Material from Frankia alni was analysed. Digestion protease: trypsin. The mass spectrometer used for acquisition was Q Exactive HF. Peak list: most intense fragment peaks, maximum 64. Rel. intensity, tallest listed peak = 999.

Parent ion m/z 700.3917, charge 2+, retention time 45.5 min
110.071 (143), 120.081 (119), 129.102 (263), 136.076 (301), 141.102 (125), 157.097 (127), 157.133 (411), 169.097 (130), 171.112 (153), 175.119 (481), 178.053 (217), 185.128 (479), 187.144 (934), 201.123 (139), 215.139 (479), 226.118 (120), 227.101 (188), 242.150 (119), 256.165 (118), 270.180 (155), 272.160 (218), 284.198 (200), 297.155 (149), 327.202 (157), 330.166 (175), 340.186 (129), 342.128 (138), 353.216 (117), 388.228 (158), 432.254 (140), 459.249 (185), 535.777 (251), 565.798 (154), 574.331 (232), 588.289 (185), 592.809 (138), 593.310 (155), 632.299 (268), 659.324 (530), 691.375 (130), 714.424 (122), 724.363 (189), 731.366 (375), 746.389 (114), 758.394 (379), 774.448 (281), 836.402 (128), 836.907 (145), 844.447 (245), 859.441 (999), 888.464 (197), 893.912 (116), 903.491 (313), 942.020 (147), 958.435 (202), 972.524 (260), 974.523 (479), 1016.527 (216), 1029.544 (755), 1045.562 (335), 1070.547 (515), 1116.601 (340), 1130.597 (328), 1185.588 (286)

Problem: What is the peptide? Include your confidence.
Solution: LAVAAAETVAASAVR
Chance of being right: 90%
Alternatives: -

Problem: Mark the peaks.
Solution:
y_1: 175.119
y_10: 974.523
b_2: 185.128
a_2: 157.133
y_12: 1116.601
y_11: 1045.562
y_9: 903.491
y_8: 774.448
y_6: 574.331
int TVA: 272.160
b_3: 284.198
int ETV: 330.166
y_4: 432.254
int AVA: 242.150

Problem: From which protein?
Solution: Magnesium chelatase (FRAAL6214, Q0RCI7), residues 303 to 317.

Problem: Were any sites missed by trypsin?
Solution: None were missed.

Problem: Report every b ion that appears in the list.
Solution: b2 and b3.